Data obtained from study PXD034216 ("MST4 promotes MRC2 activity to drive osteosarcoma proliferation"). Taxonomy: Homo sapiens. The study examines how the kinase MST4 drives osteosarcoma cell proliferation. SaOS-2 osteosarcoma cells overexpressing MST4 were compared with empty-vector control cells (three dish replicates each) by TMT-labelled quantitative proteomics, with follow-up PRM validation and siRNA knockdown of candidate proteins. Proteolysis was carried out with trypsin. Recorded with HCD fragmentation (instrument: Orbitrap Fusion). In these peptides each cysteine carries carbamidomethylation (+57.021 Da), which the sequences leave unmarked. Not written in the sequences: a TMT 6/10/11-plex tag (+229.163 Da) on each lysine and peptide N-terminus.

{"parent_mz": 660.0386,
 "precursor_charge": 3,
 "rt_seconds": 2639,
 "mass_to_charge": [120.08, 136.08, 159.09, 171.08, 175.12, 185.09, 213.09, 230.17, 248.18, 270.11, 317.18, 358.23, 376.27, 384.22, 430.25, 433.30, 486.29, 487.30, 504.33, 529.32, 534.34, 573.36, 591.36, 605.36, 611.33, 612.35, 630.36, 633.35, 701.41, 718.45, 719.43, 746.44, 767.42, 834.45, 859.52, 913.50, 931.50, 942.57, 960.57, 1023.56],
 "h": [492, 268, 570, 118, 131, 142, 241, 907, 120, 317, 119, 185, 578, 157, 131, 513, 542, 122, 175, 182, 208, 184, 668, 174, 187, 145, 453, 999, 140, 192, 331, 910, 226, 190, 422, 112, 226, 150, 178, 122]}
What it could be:
- QQFILTSPDGAGTGK (prob. 99%)
Molecular formula: C82[13C]8H146N20[15N]2O27
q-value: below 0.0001
Species: Homo sapiens
Order not fixed by the main ion series: G10-A11
Peak identities: y1 at 376.27, y2 at 433.30, y3 at 534.34, y4 at 591.36, y6 at 719.43, y7 at 834.45, y8 at 931.50, b1 at 358.23, b2 at 486.29, b3 at 633.35, b4 at 746.44, b5 at 859.52, b6 at 960.57, y4-H2O at 573.36, y6-H2O at 701.41, y8-H2O at 913.50, b6-H2O at 942.57, a3 at 605.36, a4 at 718.45, internal SP at 185.09, internal PD at 213.09, internal PDG at 270.11, imm(F) at 120.08, intact tag at 230.17